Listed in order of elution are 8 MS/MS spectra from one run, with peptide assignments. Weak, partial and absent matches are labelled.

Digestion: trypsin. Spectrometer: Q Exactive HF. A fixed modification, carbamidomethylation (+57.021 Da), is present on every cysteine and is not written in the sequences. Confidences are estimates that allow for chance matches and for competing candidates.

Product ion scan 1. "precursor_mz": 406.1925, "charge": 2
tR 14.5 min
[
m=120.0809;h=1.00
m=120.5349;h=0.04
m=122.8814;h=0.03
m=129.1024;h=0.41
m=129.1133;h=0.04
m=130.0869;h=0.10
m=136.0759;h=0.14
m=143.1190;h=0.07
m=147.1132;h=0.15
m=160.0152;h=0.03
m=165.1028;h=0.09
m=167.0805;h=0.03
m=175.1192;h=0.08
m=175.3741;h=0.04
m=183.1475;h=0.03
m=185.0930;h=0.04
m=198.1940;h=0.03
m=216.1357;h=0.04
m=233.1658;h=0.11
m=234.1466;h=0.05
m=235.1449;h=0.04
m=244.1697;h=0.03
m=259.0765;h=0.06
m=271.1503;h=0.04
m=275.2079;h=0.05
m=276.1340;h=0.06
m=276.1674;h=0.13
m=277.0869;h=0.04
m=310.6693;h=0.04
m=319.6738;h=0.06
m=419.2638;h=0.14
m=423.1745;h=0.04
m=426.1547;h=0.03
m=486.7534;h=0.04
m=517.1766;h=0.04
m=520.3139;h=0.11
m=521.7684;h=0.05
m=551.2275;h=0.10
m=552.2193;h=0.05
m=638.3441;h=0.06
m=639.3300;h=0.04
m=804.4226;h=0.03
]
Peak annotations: none
Candidate: not identified

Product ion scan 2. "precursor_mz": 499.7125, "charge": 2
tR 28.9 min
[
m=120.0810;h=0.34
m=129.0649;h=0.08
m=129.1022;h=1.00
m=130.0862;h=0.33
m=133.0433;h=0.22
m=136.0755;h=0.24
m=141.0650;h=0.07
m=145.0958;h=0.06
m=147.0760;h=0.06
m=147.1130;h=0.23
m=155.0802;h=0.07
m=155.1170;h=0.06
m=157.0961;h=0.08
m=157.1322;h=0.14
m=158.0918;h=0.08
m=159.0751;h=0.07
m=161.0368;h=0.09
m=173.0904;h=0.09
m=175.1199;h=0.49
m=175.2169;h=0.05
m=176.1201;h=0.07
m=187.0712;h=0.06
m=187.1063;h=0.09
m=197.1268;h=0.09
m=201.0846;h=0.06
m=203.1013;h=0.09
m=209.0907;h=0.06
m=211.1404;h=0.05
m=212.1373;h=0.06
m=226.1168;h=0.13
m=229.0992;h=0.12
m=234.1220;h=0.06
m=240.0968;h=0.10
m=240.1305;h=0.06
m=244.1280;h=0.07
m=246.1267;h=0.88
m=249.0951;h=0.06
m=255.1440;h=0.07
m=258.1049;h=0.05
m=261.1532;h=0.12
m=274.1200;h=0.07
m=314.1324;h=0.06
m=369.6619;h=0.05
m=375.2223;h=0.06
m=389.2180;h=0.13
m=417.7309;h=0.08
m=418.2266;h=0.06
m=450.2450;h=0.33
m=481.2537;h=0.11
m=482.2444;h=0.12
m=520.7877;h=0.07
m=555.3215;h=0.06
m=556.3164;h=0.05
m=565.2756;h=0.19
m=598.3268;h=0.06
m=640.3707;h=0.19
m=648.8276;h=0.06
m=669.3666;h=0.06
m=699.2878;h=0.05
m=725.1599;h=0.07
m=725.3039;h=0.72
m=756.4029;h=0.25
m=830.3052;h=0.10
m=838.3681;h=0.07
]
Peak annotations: y1 at 175.1199; y4 at 450.2450; y5 at 565.2756; y6 at 725.3039; b2 at 274.1200; y1-NH3 at 158.0918; a1 at 133.0433; a2 at 246.1267; imm. F at 120.0810
Candidate: CICDAGFR
How sure: leaning

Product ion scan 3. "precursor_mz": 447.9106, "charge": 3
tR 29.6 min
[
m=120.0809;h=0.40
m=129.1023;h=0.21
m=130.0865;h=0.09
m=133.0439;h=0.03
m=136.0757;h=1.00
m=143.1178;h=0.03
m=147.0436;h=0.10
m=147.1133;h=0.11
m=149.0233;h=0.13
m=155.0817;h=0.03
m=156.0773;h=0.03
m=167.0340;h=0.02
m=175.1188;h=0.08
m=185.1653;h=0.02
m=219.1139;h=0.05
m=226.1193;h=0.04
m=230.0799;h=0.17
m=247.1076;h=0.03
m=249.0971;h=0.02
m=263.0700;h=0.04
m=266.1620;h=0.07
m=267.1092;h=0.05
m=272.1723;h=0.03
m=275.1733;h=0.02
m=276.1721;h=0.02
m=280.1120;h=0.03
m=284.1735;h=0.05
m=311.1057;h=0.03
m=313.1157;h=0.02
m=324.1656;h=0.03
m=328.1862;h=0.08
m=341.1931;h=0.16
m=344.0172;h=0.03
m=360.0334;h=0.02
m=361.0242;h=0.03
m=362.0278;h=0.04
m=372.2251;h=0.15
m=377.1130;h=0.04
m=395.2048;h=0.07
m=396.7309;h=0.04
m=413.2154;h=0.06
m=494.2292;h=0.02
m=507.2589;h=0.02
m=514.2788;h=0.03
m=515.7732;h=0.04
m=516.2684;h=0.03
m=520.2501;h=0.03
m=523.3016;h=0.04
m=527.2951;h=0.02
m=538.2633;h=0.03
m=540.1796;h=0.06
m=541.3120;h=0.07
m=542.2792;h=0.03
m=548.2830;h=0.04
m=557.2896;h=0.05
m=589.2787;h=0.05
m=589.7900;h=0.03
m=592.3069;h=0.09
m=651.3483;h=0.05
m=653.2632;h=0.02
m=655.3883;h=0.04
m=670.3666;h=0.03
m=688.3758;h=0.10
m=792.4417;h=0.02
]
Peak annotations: y1 at 147.1133; y3 at 275.1733; y4 at 372.2251; y6 at 592.3069; b4++ at 219.1139; b5 at 538.2633; b6 at 651.3483; y1-H2O at 129.1023; y1-NH3 at 130.0865; b5-H2O at 520.2501; internal PGA at 226.1193; imm. Y at 136.0757
Candidate: LEHGTIVGYPGAK
How sure: fairly confident
Mods: none | Order not shown by the fragments: L1-G4, G8-Y9, G11-A12
Likely also present: YM(ox)DNIFKEHK (3+, m/z 447.55): y2 at 284.1735; b2 at 311.1057; y3 at 413.2154; b4 at 540.1796; y4 at 541.3120; b5 at 653.2632; y5 at 688.3758

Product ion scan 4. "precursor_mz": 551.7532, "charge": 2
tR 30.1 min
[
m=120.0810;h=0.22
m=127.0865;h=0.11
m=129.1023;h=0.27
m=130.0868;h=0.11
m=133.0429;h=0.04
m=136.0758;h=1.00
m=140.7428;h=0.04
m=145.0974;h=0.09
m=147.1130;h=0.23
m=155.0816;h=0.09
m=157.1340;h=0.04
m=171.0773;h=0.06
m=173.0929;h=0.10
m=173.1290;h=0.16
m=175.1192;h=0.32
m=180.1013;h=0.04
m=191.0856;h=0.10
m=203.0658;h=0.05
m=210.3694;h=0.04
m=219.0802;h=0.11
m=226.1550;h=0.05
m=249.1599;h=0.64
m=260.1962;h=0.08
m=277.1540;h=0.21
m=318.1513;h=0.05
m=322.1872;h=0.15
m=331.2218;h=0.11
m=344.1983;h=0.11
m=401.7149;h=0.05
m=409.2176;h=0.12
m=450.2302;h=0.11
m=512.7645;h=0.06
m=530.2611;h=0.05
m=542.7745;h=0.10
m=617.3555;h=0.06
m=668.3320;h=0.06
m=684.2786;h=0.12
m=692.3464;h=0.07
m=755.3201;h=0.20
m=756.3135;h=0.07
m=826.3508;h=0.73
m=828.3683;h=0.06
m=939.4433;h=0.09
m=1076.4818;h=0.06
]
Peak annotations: y1 at 175.1192; y3 at 409.2176; y5 at 684.2786; y6 at 755.3201; y7 at 826.3508; y8 at 939.4433; b2 at 277.1540; a2 at 249.1599; imm. C(cam) at 133.0429; imm. Y at 136.0758
Candidate: YLAACDAYR
How sure: fairly confident
Mods: only the fixed ones | Order not shown by the fragments: C5-D6, A7-Y8

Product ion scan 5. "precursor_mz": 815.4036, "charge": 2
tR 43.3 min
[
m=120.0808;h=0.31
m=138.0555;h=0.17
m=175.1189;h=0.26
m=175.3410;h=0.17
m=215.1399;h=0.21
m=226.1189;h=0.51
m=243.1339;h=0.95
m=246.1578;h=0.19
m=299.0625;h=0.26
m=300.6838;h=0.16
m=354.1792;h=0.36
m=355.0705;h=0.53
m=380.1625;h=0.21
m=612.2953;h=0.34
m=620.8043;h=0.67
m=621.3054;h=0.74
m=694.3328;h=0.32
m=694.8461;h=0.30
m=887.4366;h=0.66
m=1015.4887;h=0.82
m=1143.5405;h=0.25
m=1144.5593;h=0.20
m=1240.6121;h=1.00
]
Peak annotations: y1 at 175.1189; y2 at 246.1578; y8 at 887.4366; y9 at 1015.4887; y10 at 1143.5405; y11 at 1240.6121; y11++ at 620.8043; y12++ at 694.3328; b2 at 243.1339; y11-NH3++ at 612.2953; a2 at 215.1399; internal PQ at 226.1189; internal PQQ at 354.1792; imm. F at 120.0808; y11++ 13C at 621.3054
Candidate: IEFPQQANNNEVAR
How sure: confident
Mods: none | Order not shown by the fragments: I1-E2, A7-V12

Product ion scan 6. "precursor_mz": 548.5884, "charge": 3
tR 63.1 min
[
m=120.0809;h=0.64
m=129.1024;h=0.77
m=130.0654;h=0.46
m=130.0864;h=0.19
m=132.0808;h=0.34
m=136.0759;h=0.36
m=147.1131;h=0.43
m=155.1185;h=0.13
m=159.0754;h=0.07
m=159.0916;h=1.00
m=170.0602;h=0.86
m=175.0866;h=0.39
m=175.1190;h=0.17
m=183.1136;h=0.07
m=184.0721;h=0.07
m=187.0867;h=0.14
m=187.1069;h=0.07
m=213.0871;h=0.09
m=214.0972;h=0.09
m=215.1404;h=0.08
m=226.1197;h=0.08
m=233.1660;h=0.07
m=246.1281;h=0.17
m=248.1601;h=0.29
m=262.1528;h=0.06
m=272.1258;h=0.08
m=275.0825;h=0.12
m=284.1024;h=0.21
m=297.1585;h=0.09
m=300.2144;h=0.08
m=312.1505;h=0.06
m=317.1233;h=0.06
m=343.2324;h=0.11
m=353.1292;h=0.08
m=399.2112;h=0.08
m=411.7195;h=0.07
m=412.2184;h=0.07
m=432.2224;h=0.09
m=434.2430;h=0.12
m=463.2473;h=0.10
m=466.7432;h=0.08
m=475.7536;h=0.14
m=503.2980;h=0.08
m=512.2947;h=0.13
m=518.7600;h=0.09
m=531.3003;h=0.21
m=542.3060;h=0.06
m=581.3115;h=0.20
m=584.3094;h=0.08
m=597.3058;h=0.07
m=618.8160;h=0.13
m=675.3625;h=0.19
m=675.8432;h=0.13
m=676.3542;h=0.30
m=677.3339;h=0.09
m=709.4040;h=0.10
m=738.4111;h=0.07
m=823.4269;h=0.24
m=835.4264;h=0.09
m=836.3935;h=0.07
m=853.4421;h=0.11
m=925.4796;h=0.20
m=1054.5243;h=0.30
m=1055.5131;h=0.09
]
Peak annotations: none
Candidate: unknown

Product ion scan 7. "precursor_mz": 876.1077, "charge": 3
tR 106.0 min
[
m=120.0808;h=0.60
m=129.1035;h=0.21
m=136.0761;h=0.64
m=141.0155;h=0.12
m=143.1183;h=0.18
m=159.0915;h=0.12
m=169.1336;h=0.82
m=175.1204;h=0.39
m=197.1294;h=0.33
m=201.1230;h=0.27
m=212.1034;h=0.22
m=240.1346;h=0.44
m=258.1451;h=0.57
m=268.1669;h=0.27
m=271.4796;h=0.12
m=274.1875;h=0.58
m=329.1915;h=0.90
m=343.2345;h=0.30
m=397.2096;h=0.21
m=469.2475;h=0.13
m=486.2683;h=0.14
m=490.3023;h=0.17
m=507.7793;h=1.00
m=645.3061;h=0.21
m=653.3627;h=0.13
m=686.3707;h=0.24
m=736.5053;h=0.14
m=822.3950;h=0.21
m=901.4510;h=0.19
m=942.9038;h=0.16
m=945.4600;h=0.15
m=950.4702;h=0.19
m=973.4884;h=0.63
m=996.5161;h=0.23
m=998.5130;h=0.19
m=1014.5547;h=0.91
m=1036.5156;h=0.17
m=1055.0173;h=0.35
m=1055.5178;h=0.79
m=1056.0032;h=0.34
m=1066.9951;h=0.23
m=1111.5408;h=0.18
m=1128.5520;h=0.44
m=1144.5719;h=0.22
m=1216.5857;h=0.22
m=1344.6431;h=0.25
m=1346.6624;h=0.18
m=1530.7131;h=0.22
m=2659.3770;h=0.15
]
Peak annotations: y1 at 175.1204; y3 at 329.1915; y16++ at 901.4510; y18++ at 973.4884; y19++ at 1055.0173; y20++ at 1128.5520; b2 at 201.1230; b3 at 258.1451; b11 at 1111.5408; b3-H2O at 240.1346; internal IEGP at 397.2096; imm. F at 120.0808; imm. Y at 136.0761; y19++ 13C at 1055.5178
Candidate: LSGLFYGSTANIVCDPGFRIEGPR
How sure: fairly confident
Mods: only the fixed ones | Order not shown by the fragments: L1-S2, G7-S8, T9-N11, I12-E21, G22-P23

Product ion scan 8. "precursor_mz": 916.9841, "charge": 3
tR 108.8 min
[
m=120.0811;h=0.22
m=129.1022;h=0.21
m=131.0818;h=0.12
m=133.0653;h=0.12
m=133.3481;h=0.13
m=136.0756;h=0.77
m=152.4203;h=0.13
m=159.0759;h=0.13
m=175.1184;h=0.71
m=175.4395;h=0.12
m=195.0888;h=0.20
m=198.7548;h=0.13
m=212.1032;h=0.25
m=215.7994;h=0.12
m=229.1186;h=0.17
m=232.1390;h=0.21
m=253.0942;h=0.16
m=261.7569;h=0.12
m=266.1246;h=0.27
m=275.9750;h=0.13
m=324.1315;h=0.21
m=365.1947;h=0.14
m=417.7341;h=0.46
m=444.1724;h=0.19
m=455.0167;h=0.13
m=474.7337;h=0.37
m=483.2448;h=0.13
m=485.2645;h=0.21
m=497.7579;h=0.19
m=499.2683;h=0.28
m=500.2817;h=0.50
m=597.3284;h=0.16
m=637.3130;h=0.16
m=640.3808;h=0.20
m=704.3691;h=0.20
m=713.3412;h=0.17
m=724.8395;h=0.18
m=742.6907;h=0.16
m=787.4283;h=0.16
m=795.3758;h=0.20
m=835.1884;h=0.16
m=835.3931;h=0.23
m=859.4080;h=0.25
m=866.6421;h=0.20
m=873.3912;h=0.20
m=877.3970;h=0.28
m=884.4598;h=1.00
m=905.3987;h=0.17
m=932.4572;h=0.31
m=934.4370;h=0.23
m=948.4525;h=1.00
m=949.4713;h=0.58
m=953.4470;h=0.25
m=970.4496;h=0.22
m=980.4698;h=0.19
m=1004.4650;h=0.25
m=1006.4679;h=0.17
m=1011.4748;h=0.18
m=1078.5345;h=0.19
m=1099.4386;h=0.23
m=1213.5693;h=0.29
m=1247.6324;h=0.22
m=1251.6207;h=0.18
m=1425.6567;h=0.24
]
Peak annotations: none
Candidate: unidentified